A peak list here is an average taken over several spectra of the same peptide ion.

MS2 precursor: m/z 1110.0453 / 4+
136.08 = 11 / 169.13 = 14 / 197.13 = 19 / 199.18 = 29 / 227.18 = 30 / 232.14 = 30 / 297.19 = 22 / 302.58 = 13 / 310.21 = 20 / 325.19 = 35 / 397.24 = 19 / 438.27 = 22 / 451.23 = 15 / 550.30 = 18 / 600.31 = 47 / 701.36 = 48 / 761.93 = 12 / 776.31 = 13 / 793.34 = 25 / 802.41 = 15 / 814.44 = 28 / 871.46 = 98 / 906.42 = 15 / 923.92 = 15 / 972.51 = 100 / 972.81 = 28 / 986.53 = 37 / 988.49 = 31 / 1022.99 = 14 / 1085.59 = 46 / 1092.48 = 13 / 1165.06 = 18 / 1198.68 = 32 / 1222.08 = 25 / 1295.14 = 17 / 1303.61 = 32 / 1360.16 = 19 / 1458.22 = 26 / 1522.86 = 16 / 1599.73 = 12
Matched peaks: 600.31: y_5 | 701.36: y_6 +T | 814.44: y_7 +I | 871.46: y_8 +G | 972.51: y_9 +T | 1085.59: y_10 +I | 1198.68: y_11 +L | 1522.86: y_15 | 761.93: y_15++ | 793.34: b_7 | 906.42: b_8 +I | 1092.48: b_10 +GE | 776.31: b_7-NH3 | 199.18: int LI-CO | 227.18: int LI | 297.19: int KPA | 325.19: int PGAV | 438.27: int PGAVL | 451.23: int PQPGA | 550.30: int PQPGAV | 136.08: imm. Y
Shortlist:
1. TDSEFNVIGEPEVFYC(cam)KPADDYLPQPGAVLITGITPQEAR (90%)
PTMs: carbamidomethylation on C16; Calculated monoisotopic mass: 4436.1522 Da; Bonds covered: 11 of 39; From protein: Exodeoxyribonuclease I (sbcB, P04995)

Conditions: This sample is of Escherichia coli origin. The technique used to fragment the peptides was HCD.